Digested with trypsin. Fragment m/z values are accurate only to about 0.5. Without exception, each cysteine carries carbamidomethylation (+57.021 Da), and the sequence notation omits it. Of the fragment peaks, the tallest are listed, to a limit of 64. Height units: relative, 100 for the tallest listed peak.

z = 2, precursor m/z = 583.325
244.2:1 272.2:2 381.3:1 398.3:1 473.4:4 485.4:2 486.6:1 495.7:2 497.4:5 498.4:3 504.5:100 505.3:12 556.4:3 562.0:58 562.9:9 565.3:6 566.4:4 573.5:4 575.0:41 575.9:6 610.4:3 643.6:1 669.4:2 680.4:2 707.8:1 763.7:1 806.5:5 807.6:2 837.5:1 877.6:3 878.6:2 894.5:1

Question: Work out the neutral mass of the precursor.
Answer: Using (m/z − 1.00728) × 2, the mass is 1164.635 Da.

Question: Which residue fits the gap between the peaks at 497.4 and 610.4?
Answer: Observed 113.0, residue mass 113.1, matched to leucine or isoleucine (L/I).

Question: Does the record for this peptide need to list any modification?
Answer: Yes, the following: carbamylation on the N-terminus.

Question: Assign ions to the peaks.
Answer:
497.4 y5
610.4 y6 +L
504.5 y10^2+
556.4 b5
669.4 b6 +L
837.5 b8 +PA
806.5 y8-17
807.6 y8-17 13C

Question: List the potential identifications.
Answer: [+43.0058]-DLAGRLPAGPR, probability 85%

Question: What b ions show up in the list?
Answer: b5, b6 and b8.

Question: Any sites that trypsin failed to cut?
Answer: Yes, 1: after R5.